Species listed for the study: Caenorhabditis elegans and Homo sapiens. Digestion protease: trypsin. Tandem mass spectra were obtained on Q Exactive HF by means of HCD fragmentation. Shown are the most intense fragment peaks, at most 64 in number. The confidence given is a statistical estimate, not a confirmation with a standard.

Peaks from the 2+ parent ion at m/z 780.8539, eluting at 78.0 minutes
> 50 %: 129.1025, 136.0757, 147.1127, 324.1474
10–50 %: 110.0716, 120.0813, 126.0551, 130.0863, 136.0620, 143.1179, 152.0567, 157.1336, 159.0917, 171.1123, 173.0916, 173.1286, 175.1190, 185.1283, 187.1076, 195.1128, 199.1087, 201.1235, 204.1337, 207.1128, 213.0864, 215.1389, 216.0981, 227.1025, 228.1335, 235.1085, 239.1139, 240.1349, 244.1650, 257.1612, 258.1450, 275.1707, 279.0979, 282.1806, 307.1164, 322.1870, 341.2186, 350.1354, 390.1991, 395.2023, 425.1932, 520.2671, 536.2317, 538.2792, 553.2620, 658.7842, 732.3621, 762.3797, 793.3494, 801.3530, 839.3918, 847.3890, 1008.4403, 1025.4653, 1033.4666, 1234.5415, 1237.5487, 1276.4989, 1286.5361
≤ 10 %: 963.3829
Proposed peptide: PPEPDWASQYDQK
P(correct): 0.99
Calculated mass: 1559.6892 Da
Error: +2.6 ppm
Cleavages seen: 9 of 12
Precursor neutral mass: 1559.693 Da
Residues whose order the peaks leave open: P4-D5, S8-Q9
What each peak is:
129.1025 y1-H2O
136.0757 immonium Y
147.1127 y1
258.1450 y2-NH3
536.2317 b5
1237.5487 y10
275.1707 y2
130.0863 y1-NH3
1286.5361 b11
257.1612 y2-H2O
159.0917 immonium W
390.1991 y3
793.3494 b7
553.2620 y4
1008.4403 b9
195.1128 b2
1025.4653 y8
839.3918 y7